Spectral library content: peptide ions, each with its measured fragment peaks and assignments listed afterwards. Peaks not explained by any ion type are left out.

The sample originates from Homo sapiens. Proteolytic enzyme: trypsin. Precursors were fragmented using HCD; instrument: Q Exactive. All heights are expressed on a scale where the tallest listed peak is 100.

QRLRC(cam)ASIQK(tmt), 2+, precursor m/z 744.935
{230.170, 100} "intact tag"
{376.276, 32} "y1+"
{487.309, 4} "y2-NH3+"
{504.335, 20} "y2+"
{526.356, 5} "a4+"
{554.351, 17} "b4+"
{617.419, 9} "y3+"
{686.386, 6} "a5+"
{704.451, 10} "y4+"
{714.382, 11} "b5+"
{736.430, 4} "parent-NH3++"
{757.422, 4} "a6+"
{775.489, 7} "y5+"
{785.419, 8} "b6+"
{844.457, 3} "a7+"
{854.441, 3} "b7-H2O+"
{872.450, 12} "b7+"
{935.520, 7} "y6+"
{985.536, 4} "b8+"
{1113.592, 3} "b9+"
Match probability: 99%